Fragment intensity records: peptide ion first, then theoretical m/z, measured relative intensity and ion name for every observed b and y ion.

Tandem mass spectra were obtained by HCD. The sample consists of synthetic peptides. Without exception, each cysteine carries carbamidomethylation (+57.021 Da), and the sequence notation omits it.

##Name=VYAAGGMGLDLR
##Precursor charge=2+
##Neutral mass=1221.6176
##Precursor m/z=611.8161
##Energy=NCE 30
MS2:
175.1190 = 0.05 = y1; 263.1390 = 0.53 = b2; 288.2030 = 0.33 = y2; 334.1761 = 0.35 = b3; 403.2299 = 0.03 = y3; 405.2133 = 0.03 = b4
480.7502 = 0.01 = y10^2; 516.3140 = 0.02 = y4; 519.2562 = 0.01 = b6; 562.2819 = 0.03 = y11^2; 573.3355 = 0.17 = y5; 704.3760 = 0.08 = y6
761.3975 = 0.18 = y7; 818.4189 = 0.69 = y8; 889.4560 = 0.60 = y9; 960.4931 = 1.00 = y10; 1123.5564 = 0.09 = y11

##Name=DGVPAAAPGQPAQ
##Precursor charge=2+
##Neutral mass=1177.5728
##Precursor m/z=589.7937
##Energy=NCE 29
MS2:
147.0764 = 0.45 = y1; 173.0557 = 0.06 = b2; 218.1135 = 0.11 = y2; 272.1241 = 0.14 = b3; 315.1663 = 1.00 = y3; 369.1768 = 0.03 = b4
440.2140 = 0.03 = b5; 443.2249 = 0.03 = y4; 500.2463 = 0.01 = y5; 511.2511 = 0.10 = b6; 582.2882 = 0.20 = b7; 597.2991 = 0.86 = y6
668.3362 = 0.16 = y7; 679.3409 = 0.01 = b8; 736.3624 = 0.01 = b9; 739.3734 = 0.02 = y8; 864.4210 = 0.05 = b10; 907.4632 = 0.19 = y10
1006.5316 = 0.01 = y11; 1032.5109 = 0.02 = b12

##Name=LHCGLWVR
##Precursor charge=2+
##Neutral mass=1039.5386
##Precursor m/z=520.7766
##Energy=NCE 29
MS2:
175.1190 = 0.05 = y1; 251.1503 = 0.50 = b2; 274.1874 = 0.01 = y2; 395.7051 = 0.01 = y6^2; 411.1809 = 0.08 = b3; 460.2667 = 0.04 = y3
464.2345 = 0.76 = y7^2; 468.2024 = 0.01 = b4; 573.3508 = 0.02 = y4; 581.2864 = 0.01 = b5; 630.3722 = 0.22 = y5; 767.3657 = 0.01 = b6
790.4028 = 1.00 = y6; 866.4341 = 0.01 = b7; 927.4618 = 0.03 = y7

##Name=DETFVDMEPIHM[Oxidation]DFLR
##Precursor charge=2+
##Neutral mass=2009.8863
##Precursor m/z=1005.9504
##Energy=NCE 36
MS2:
175.1190 = 0.19 = y1; 245.0768 = 0.91 = b2; 288.2030 = 0.05 = y2; 346.1245 = 1.00 = b3; 435.2714 = 0.59 = y3; 493.1929 = 0.16 = b4
522.7684 = 0.13 = y8^2; 550.2984 = 0.19 = y4; 697.3338 = 0.07 = y5; 707.2883 = 0.06 = b6; 710.3234 = 0.04 = y11^2; 834.3927 = 0.14 = y6
1044.5295 = 0.58 = y8; 1173.5721 = 0.05 = y9; 1419.6395 = 0.06 = y11

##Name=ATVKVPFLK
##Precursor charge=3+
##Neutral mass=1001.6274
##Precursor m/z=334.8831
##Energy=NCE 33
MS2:
147.1128 = 0.41 = y1; 173.0921 = 0.12 = b2; 252.6627 = 0.08 = y4^2; 260.1969 = 0.52 = y2; 272.1605 = 0.01 = b3; 366.2444 = 0.05 = y6^2
407.2653 = 0.29 = y3; 415.7786 = 0.01 = y7^2; 499.3239 = 0.14 = b5; 504.3181 = 1.00 = y4; 603.3865 = 0.26 = y5; 731.4814 = 0.12 = y6

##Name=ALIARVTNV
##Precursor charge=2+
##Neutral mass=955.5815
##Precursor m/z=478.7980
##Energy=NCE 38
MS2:
118.0863 = 0.07 = y1; 185.1284 = 0.34 = b2; 232.1292 = 0.06 = y2; 298.2125 = 0.04 = b3; 333.1768 = 0.02 = y3; 369.2496 = 0.01 = b4
432.2453 = 0.01 = y4; 525.3508 = 0.11 = b5; 588.3464 = 0.09 = y5; 659.3835 = 0.67 = y6; 725.4669 = 0.06 = b7; 772.4676 = 1.00 = y7
839.5098 = 0.09 = b8; 885.5516 = 0.04 = y8

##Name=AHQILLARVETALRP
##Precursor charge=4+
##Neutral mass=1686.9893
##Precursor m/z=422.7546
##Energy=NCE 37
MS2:
116.0706 = 0.11 = y1; 209.1033 = 0.67 = b2; 272.1717 = 0.05 = y2; 337.1619 = 1.00 = b3; 385.2558 = 0.13 = y3; 450.2459 = 0.40 = b4
456.2929 = 0.09 = y4; 471.2800 = 0.04 = y8^2; 506.7986 = 0.51 = y9^2; 557.3406 = 0.12 = y5; 563.3300 = 0.93 = b5; 563.3406 = 0.93 = y10^2
619.8826 = 0.07 = y11^2; 652.3777 = 0.03 = b12^2; 686.3832 = 0.09 = y6; 785.4516 = 0.10 = y7

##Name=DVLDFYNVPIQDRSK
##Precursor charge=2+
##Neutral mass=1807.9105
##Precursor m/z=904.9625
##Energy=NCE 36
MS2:
147.1128 = 0.01 = y1; 215.1026 = 0.38 = b2; 234.1448 = 0.01 = y2; 328.1867 = 0.10 = b3; 390.2459 = 0.18 = y3; 422.2378 = 0.02 = y7^2
443.2137 = 0.19 = b4; 471.7720 = 0.01 = y8^2; 505.2729 = 0.05 = y4; 590.2820 = 0.05 = b5; 610.3251 = 0.05 = y10^2; 633.3315 = 0.06 = y5
683.8593 = 0.01 = y11^2; 746.4155 = 0.03 = y6; 753.3454 = 0.03 = b6; 797.9149 = 0.01 = y13^2; 843.4683 = 1.00 = y7; 867.3883 = 0.01 = b7
942.5367 = 0.16 = y8; 966.4567 = 0.01 = b8; 1056.5796 = 0.28 = y9; 1219.6429 = 0.21 = y10; 1366.7114 = 0.08 = y11; 1481.7383 = 0.07 = y12
1594.8224 = 0.01 = y13

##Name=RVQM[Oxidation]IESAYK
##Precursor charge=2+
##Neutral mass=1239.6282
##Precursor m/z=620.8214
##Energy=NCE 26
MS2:
147.1128 = 0.48 = y1; 310.1761 = 0.56 = y2; 381.2133 = 0.09 = y3; 387.2024 = 0.06 = b6^2; 430.7184 = 0.12 = b7^2; 466.2369 = 0.02 = b8^2
468.2453 = 0.35 = y4; 531.2708 = 0.03 = b4; 547.7686 = 0.02 = b9^2; 597.2878 = 0.05 = y5; 644.3549 = 0.09 = b5; 710.3719 = 0.03 = y6
773.3975 = 0.37 = b6; 860.4294 = 0.14 = b7; 931.4666 = 1.00 = b8; 1094.5299 = 0.70 = b9

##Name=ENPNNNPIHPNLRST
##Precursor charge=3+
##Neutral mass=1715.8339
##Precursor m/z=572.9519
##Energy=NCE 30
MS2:
120.0655 = 0.06 = y1; 207.0975 = 0.01 = y2; 244.0928 = 0.21 = b2; 344.1928 = 0.21 = y6^2; 363.1987 = 0.03 = y3; 412.7223 = 0.22 = y7^2
469.2643 = 0.02 = y8^2; 517.7907 = 0.45 = y9^2; 574.8122 = 0.19 = y10^2; 590.3256 = 0.03 = y5; 631.8336 = 0.25 = y11^2; 687.3784 = 0.69 = y6
688.8551 = 0.35 = y12^2; 737.3815 = 1.00 = y13^2; 824.4373 = 0.21 = y7; 937.5214 = 0.03 = y8; 1034.5741 = 0.12 = y9; 1148.6171 = 0.02 = y10

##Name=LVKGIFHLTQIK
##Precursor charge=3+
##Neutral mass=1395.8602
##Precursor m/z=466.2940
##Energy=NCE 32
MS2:
147.1128 = 0.29 = y1; 213.1598 = 0.15 = b2; 260.1969 = 0.20 = y2; 370.2267 = 0.21 = y6^2; 388.2554 = 0.06 = y3; 398.2474 = 0.02 = b7^2
443.7609 = 0.19 = y7^2; 489.3031 = 0.37 = y4; 500.3029 = 0.05 = y8^2; 505.3133 = 0.04 = b9^2; 511.3603 = 0.02 = b5; 528.8137 = 0.38 = y9^2
569.3426 = 0.05 = b10^2; 592.8611 = 1.00 = y10^2; 602.3872 = 0.40 = y5; 642.3953 = 0.18 = y11^2; 658.4286 = 0.05 = b6; 739.4461 = 0.28 = y6
795.4875 = 0.05 = b7; 886.5145 = 0.27 = y7; 999.5986 = 0.02 = y8; 1056.6200 = 0.23 = y9; 1137.6779 = 0.02 = b10

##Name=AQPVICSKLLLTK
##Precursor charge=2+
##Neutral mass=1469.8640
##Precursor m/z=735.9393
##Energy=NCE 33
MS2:
147.1128 = 0.15 = y1; 200.1030 = 0.40 = b2; 248.1605 = 0.16 = y2; 297.1557 = 0.05 = b3; 361.2445 = 0.07 = y3; 396.2242 = 0.04 = b4
474.3286 = 0.05 = y4; 481.7888 = 0.03 = y8^2; 538.3308 = 0.18 = y9^2; 587.4127 = 0.05 = y5; 587.8651 = 0.07 = y10^2; 636.3914 = 1.00 = y11^2
802.5397 = 0.09 = y7; 962.5703 = 0.28 = y8; 1075.6544 = 0.31 = y9; 1174.7228 = 0.08 = y10; 1271.7755 = 0.46 = y11